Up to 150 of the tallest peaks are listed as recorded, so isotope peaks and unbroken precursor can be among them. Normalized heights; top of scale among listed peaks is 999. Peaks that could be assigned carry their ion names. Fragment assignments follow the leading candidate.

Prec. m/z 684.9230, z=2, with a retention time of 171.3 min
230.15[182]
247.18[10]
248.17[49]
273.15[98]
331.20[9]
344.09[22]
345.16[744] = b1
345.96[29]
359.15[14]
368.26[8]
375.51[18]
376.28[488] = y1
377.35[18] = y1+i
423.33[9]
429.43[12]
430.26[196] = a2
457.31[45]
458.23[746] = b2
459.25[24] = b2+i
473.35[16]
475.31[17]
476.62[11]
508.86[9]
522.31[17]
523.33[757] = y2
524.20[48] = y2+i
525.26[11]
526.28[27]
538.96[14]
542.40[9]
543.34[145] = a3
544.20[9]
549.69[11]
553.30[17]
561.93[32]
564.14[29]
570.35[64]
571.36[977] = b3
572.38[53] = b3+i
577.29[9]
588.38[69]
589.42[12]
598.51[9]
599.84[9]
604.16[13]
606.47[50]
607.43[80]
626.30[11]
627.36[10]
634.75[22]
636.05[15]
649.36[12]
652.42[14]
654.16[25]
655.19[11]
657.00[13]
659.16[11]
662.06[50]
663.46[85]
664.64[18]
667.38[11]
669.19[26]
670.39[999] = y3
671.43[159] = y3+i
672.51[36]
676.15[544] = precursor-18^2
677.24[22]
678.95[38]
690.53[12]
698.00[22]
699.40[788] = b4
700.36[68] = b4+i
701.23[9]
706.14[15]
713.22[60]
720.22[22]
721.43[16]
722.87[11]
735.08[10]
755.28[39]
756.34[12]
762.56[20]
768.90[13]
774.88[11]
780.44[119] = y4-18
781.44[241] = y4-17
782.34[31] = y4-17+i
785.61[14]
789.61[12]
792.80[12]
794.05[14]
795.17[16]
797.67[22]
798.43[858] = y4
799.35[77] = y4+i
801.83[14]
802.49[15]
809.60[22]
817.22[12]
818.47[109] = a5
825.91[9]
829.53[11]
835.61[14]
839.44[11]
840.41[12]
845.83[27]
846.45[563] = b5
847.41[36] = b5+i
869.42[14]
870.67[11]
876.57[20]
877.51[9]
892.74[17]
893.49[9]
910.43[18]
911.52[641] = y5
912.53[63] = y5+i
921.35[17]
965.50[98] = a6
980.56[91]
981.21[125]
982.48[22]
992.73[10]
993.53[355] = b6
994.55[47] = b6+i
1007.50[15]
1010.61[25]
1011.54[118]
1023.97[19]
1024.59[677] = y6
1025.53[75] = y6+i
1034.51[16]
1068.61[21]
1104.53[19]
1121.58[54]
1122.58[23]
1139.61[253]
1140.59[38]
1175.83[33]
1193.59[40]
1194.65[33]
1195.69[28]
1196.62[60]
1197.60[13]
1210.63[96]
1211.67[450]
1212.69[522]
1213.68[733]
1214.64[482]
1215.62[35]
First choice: [TMT6plex]-DLLQFFK[TMT6plex] (prob. 90%)
Error: +7.0 ppm | Backbone bonds with an ion: 6 of 6 | Observed mass: 1367.831 Da

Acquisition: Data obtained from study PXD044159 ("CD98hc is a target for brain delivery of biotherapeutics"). This one is from Homo sapiens. The digesting enzyme was trypsin. Data were collected with CID fragmentation on Orbitrap Fusion. Fragment masses are of low resolution, good to about 0.5 m/z.